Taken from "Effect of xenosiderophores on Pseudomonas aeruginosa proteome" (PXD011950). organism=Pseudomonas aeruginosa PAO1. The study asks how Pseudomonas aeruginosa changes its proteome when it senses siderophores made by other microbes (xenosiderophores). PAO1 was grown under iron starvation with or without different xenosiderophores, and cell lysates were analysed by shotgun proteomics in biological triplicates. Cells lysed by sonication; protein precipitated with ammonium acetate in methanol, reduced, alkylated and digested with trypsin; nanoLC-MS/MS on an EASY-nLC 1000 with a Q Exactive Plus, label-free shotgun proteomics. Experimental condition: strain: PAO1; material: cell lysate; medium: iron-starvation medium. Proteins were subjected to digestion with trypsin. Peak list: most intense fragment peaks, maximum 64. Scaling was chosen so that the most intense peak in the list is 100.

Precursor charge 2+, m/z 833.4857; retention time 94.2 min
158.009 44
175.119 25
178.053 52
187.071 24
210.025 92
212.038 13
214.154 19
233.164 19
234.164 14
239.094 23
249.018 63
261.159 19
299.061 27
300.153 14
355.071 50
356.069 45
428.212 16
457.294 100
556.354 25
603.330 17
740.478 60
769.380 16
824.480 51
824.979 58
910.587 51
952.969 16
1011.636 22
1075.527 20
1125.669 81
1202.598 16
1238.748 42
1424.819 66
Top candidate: QIGEINTGILAVPGKR
Confidence: near certain, 99%
Share of listed intensity explained: 54%; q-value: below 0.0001; Protein match: Bifunctional protein GlmU (glmU, Q9HT22); Species: Pseudomonas aeruginosa; Residues whose order the peaks leave open: Q1-I2, G3-E4, G8-I9, L10-A11, P13-K15
Fragment assignments: 175.119: y1 | 187.071: int. GE | 214.154: a2 | 300.153: int. IGE | 428.212: b4 | 457.294: y4 | 556.354: y5 | 740.478: y7 | 824.480: p-18^2+ | 824.979: p-17^2+ | 910.587: y9 | 1011.636: y10 | 1125.669: y11 | 1238.748: y12 | 1424.819: y14